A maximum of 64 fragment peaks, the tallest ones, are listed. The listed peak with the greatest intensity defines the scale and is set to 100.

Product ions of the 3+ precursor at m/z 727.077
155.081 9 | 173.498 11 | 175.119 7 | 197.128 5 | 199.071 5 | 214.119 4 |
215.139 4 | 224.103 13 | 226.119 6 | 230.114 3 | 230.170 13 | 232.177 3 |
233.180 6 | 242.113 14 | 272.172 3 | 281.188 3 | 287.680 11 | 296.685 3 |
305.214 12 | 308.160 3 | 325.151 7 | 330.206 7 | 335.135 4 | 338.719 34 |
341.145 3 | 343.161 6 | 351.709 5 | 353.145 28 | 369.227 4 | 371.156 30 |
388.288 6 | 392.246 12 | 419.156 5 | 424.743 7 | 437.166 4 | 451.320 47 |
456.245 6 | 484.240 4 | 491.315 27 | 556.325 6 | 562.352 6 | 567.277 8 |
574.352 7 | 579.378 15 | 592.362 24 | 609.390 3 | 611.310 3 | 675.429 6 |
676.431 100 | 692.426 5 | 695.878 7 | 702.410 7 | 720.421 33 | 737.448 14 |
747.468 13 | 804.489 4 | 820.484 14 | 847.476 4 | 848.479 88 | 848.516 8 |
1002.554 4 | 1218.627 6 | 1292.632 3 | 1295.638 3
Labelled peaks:
451.320 → y1+ +K(tmtpro)
579.378 → y2+ +Q
676.431 → y3+ +P
338.719 → y3++
747.468 → y4+ +A
848.516 → y5+ +T
392.246 → b1+ +(tmtpro)-S
491.315 → b2+ +V
592.362 → b3+ +T
720.421 → b4+ +Q
848.479 → b5+ +Q
1002.554 → b7+ +PG
1218.627 → b9+ +SE
562.352 → y2-NH3+
330.206 → y3-NH3++
574.352 → b3-H2O+
702.410 → b4-H2O+
692.426 → a4+
820.484 → a5+
155.081 → int PG
197.128 → int IT-H2O
215.139 → int IT
224.103 → int PGS-H2O
226.119 → int QP
230.114 → int TQ
242.113 → int PGS
371.156 → int PGSE
484.240 → int PGSEI
305.214 → tag ion
Potential peptides: {"(tmtpro)-SVTQQPGSEITAPQK(tmtpro)": "99%"}
Modified residues: a TMTpro tag on the N-terminus and a TMTpro tag on K15
Theoretical neutral mass: 2178.2141 Da
Intensity explained: 72%
Cleavages seen: 12 of 14
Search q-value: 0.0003
Precursor neutral mass: 2178.209 Da

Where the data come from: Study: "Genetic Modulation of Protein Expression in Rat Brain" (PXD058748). In terms of species, the sample is from Rattus norvegicus. Conditions of this sample: material: whole brain. Proteins were digested with trypsin. The spectra come from Orbitrap Fusion, and fragmentation was by HCD.